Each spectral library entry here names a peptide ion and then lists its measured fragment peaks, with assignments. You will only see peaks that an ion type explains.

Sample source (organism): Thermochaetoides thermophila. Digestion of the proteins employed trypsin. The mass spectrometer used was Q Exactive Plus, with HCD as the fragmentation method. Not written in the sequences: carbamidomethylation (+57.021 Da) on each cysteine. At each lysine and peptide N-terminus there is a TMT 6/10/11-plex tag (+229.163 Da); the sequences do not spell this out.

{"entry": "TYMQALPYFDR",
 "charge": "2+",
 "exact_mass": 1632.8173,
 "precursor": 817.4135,
 "ms2": [[120.080, 10, "imm F"], [175.118, 81, "y1"], [230.170, 65, "cleaved tag"], [233.127, 12, "int PY-CO"], [261.122, 11, "int PY"], [290.145, 8, "y2"], [303.221, 12, "a1"], [331.217, 37, "b1"], [420.186, 10, "y3-NH3"], [466.282, 8, "a2"], [494.280, 27, "b2"], [523.216, 12, "int PYFD"], [625.320, 20, "b3"], [680.302, 20, "y5-NH3"], [697.328, 42, "y5"], [753.378, 47, "b4"], [796.422, 10, "a5"], [808.905, 27, "p-NH3^2"], [810.411, 19, "y6"], [824.415, 100, "b5"], [881.450, 24, "y7"], [909.507, 11, "a6"], [937.498, 87, "b6"], [1009.501, 24, "y8"], [1140.543, 32, "y9"], [1303.610, 42, "y10"], [1459.699, 21, "b10"]]}
ID confidence: 0.99

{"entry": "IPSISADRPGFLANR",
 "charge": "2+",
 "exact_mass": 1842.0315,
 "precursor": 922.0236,
 "ms2": [[175.118, 10, "y1"], [230.169, 40, "cleaved tag"], [315.258, 26, "a1"], [343.253, 43, "b1"], [465.765, 6, "y8^2"], [571.273, 2, "int PSISAD"], [640.423, 3, "b4"], [677.375, 3, "y6"], [727.451, 3, "b5"], [750.896, 18, "y14^2"], [757.398, 3, "y7-NH3"], [774.424, 19, "y7"], [834.956, 3, "b14^2"], [835.462, 5, "b14^2 iso1"], [913.017, 18, "p-H2O^2"], [913.511, 100, "b7"], [930.525, 20, "y8"], [1052.597, 2, "b8-NH3"], [1069.615, 4, "b8"], [1186.593, 3, "y11-NH3"], [1386.708, 2, "y13-NH3"], [1482.783, 3, "y14-H2O"], [1483.765, 19, "y14-NH3"], [1500.787, 13, "y14"], [1668.908, 4, "b14"]]}
ID confidence: 0.99

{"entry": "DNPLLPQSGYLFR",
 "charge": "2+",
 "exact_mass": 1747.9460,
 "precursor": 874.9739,
 "ms2": [[120.081, 7, "imm F"], [136.075, 13, "imm Y"], [158.092, 7, "y1-NH3"], [175.119, 50, "y1"], [230.170, 100, "cleaved tag"], [305.161, 5, "y2-NH3"], [345.196, 42, "b1"], [431.244, 20, "a2"], [459.239, 41, "b2"], [556.292, 17, "b3"], [641.381, 20, "a4"], [669.376, 56, "b4"], [754.465, 13, "a5"], [782.460, 71, "b5"], [865.977, 7, "p-H2O^2"], [866.474, 46, "p-NH3^2"], [950.471, 9, "y8-NH3"], [967.498, 95, "y8"], [1080.581, 21, "y9"], [1193.671, 7, "y10"], [1290.719, 38, "y11"], [1404.764, 21, "y12"]]}
ID confidence: 0.90